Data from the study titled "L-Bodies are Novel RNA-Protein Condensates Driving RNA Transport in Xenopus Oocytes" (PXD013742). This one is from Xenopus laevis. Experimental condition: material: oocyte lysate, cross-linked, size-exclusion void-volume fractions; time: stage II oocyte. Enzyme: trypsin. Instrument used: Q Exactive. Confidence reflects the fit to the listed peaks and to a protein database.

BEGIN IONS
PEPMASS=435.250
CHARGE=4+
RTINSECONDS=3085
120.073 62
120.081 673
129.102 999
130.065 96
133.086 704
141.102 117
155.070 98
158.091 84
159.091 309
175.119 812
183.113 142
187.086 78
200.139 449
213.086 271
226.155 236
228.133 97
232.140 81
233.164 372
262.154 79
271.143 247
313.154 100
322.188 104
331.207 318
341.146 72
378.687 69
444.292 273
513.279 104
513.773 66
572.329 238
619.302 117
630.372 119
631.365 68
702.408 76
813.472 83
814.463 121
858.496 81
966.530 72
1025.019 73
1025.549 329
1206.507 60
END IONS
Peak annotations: y1 175.119 | y2 322.188 | y4 572.329 | y6 813.472 | y8 1025.549 | y8++ 513.279 | b2 228.133 | y1-NH3 158.091 | a2 200.139 | imm F 120.081
ID: NLFIPKPDIQHLFR
Confidence: 90%
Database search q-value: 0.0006 | Measured neutral mass: 1736.971 Da | Stretches of unproven order: N1-L2, F3-K6, P7-D8, I9-Q10, H11-L12